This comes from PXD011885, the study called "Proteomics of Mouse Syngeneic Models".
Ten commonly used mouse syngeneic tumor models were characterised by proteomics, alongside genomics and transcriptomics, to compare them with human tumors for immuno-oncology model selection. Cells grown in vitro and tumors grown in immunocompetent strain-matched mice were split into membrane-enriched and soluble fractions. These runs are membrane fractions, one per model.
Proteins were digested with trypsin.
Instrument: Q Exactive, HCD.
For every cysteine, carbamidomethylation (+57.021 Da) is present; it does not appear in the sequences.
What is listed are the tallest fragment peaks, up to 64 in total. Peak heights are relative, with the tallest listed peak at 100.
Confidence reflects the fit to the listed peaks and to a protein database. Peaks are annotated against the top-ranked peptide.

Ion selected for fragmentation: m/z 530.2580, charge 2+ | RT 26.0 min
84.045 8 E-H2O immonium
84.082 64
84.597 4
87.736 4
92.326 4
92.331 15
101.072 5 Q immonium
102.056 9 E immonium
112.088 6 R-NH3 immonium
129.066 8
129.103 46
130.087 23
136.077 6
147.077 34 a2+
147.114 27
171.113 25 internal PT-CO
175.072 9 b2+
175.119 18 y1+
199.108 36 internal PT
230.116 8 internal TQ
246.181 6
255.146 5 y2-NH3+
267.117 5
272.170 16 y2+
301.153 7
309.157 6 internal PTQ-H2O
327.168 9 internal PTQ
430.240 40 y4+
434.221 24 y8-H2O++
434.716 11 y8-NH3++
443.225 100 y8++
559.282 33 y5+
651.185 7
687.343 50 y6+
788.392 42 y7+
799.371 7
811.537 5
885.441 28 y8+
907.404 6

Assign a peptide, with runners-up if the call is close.
1) SSPTQESAPR (confidence 0.99)

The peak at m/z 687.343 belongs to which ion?
m/z 687.343 corresponds to y6+, i.e. the last 6 residues (QESAPR), charge 1+.